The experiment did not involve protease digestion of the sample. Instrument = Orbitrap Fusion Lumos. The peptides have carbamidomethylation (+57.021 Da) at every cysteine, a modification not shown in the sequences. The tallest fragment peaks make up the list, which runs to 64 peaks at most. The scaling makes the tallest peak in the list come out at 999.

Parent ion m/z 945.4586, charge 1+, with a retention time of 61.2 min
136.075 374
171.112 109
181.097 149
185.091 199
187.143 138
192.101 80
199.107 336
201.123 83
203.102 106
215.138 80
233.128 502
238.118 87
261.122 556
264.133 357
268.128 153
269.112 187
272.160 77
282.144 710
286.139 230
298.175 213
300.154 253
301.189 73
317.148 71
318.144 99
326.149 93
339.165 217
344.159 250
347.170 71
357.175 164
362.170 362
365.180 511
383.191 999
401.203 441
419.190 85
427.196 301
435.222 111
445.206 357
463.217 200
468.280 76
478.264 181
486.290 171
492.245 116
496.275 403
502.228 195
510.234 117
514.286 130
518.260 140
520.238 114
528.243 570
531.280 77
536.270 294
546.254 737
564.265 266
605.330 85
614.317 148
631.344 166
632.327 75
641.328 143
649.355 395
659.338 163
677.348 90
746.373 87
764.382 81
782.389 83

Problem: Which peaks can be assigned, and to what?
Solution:
y2 +SY	269.112
y7	782.389
b2 +YP	261.122
b3 +T	362.170
b4 +T	463.217
b5 +T	564.265
b6 +I	677.348
b7 +S	764.382
b4-H2O	445.206
b5-H2O	546.254
b6-H2O	659.338
b7-H2O	746.373
a2	233.128
a4	435.222
a5	536.270
a6	649.355
int. PTT-H2O	282.144
int. PTT	300.154
int. PTTT	401.203
int. PTTTI	514.286
Imm-Y	136.075

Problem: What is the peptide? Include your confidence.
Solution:
  YPTTTISY, 0.99

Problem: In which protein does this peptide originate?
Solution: Transcription factor JunB (JUNB, P17275, Homo sapiens), residues 208 to 215.

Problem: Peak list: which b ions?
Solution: b2, b3, b4, b5, b6 and b7.